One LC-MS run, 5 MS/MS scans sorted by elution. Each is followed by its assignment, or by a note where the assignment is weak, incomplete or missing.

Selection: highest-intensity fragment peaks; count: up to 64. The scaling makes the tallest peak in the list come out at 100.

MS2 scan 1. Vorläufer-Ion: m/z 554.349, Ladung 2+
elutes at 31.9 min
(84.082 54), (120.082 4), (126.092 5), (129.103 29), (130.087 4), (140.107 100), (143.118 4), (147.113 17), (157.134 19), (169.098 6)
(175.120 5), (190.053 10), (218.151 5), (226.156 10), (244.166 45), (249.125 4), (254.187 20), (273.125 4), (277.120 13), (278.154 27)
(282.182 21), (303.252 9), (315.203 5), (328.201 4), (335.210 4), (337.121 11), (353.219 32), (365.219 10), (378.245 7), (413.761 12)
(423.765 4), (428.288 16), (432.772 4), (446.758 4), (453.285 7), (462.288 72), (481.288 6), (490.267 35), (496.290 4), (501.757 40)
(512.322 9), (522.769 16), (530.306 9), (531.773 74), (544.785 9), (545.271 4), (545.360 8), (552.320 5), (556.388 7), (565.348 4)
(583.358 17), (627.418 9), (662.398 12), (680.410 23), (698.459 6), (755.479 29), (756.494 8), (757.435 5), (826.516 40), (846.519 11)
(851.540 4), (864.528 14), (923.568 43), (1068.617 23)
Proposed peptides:
- K[+56.0262]PAGAAKK[+56.0262]PK - favoured, 75%
- [+56.0262]-KPAGAAKK[+56.0262]PK - outside chance, 10%
Neutral mass: 1106.683 Da
Ion assignments under the best match:
  462.288 y9++
  84.082 imm(K-NH3)
  244.166 y2
  923.568 y9
  826.516 y8
  353.219 b3
  755.479 y7
  129.103 y1-H2O
  680.410 b7
  282.182 b2
  254.187 a2
  157.134 a1
  147.113 y1
  428.288 y3
  864.528 b8
  413.761 y8++
  662.398 b7-H2O
  846.519 b8-H2O
  226.156 y2-H2O
  627.418 y5
  378.245 y7++
  556.388 y4
  698.459 y6
  169.098 internal PA
  552.320 b6
  496.290 internal PAGAAK
  335.210 b3-H2O
  130.087 y1-NH3
  432.772 b8++
  423.765 b8-H2O++
  328.201 internal GAAK

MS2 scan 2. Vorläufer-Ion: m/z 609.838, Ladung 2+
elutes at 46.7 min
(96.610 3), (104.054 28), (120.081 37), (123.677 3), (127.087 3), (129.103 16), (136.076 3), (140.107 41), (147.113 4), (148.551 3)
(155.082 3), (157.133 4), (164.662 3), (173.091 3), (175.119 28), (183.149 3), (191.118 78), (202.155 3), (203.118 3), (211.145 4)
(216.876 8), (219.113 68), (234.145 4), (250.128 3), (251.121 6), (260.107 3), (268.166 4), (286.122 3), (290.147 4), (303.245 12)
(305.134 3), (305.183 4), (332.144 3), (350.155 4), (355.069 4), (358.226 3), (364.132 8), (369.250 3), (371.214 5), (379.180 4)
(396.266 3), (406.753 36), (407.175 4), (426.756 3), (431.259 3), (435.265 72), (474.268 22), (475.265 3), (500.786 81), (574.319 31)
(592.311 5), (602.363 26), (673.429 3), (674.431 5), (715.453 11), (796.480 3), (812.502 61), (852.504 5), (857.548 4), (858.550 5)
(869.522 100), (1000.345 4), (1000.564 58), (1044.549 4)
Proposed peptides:
- AFMGPLKK[+56.0262]DR - probable, 85%
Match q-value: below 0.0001
Neutral mass: 1217.661 Da
Ion assignments:
  869.522 y7
  500.786 y8++
  191.118 a2
  435.265 y7++
  219.113 b2
  812.502 y6
  1000.564 y8
  120.081 imm(F)
  406.753 y6++
  574.319 y9++
  175.119 y1
  104.054 imm(M)
  602.363 y4
  474.268 y3
  715.453 y5
  407.175 b4
  290.147 y2
  268.166 internal GPL
  211.145 internal PL
  350.155 b3
  379.180 a4
  1044.549 b9
  183.149 internal PL-CO
  286.122 internal MGP
  155.082 internal GP
  426.756 y7-NH3++
  127.087 internal GP-CO
  358.226 y5++
  332.144 b3-H2O

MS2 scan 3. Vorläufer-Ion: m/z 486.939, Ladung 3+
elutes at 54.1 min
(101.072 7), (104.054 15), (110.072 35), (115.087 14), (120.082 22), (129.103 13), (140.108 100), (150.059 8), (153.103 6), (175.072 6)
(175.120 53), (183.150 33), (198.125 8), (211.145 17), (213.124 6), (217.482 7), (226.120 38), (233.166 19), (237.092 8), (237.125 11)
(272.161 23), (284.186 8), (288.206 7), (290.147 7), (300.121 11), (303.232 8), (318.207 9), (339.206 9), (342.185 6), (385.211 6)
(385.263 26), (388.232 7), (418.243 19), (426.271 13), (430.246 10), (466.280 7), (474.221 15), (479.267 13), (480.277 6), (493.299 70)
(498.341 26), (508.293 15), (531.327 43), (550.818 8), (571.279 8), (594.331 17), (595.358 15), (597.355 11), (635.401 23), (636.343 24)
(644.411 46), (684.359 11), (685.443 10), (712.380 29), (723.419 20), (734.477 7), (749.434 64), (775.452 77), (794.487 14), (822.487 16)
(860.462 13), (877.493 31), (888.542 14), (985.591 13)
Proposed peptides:
- SK[+56.0262]SDPIMLLKDR - probable, 85%
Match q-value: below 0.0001
Neutral mass: 1457.795 Da
Ion assignments:
  775.452 y6
  493.299 y8++
  175.120 y1
  644.411 y5
  531.327 y4
  272.161 b2
  418.243 y3
  594.331 y10++
  104.054 imm(M)
  474.221 b4
  888.542 y7
  985.591 y8
  684.359 b6
  300.121 internal SDP
  550.818 y9++
  571.279 b5
  388.232 y6++
  290.147 y2
  342.185 internal PIM

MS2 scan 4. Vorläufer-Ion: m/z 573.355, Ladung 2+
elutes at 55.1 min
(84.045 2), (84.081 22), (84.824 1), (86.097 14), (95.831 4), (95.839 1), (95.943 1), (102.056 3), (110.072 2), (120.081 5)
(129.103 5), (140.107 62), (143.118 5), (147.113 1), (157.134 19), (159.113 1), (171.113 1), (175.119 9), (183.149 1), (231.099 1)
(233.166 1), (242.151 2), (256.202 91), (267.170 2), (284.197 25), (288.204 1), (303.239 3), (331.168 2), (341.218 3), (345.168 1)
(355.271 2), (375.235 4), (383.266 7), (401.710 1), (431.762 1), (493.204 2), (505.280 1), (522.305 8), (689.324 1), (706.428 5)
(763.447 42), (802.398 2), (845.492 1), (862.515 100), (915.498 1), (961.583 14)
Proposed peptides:
- K[+56.0262]VVGK[+56.0262]FSIR - probable, 85%
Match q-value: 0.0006
Neutral mass: 1144.695 Da
Ion assignments:
  862.515 y7
  256.202 a2
  763.447 y6
  284.197 b2
  157.134 a1
  961.583 y8
  86.097 imm(L/I)
  175.119 y1
  522.305 y4
  383.266 b3
  120.081 imm(F)
  706.428 y5
  375.235 y3
  341.218 internal VGK[+56.0262]
  267.170 b2-NH3
  355.271 a3
  242.151 internal GK[+56.0262]
  845.492 y7-NH3
  505.280 y4-NH3
  288.204 y2
  431.762 y7++

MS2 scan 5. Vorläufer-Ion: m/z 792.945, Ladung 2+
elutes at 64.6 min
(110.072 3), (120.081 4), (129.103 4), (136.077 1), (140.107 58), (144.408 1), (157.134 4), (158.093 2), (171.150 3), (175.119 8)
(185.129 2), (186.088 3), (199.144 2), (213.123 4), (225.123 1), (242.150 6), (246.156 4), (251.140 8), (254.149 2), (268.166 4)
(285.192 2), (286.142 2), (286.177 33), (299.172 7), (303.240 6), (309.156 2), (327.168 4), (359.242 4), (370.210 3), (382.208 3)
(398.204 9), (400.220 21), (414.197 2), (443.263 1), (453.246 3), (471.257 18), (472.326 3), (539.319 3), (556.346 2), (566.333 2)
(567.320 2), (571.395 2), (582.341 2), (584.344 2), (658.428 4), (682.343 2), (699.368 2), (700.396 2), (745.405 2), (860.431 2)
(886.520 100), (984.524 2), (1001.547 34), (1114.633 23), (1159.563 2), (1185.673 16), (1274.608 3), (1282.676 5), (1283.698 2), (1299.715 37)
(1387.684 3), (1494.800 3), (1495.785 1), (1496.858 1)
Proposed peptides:
- TK[+56.0262]NALDPMSVLLAR - probable, 90%
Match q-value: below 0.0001
Neutral mass: 1583.875 Da
Ion assignments:
  886.520 y8
  1299.715 y12
  1001.547 y9
  286.177 b2
  1114.633 y10
  400.220 b3
  471.257 b4
  1185.673 y11
  175.119 y1
  299.172 internal K[+56.0262]N
  1282.676 y12-NH3
  359.242 y3
  658.428 y6
  246.156 y2
  268.166 b2-H2O
  157.134 internal AL-CO
  453.246 b4-H2O
  186.088 internal NA
  370.210 internal K[+56.0262]NA
  472.326 y4
  382.208 b3-H2O
  566.333 b5-H2O
  158.093 y1-NH3
  567.320 b5-NH3
  414.197 internal NALD
  699.368 b6
  584.344 b5
  185.129 internal AL
  682.343 b6-NH3
  571.395 y5
  556.346 a5
  984.524 y9-NH3
  443.263 a4

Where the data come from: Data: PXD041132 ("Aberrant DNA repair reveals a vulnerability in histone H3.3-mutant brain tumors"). The sample material stems from Homo sapiens. Recorded for this sample: strain: U2OS; material: cells (histone gel bands from total extract). The proteins were cleaved with trypsin. Instrument: Q Exactive HF; fragmentation: HCD.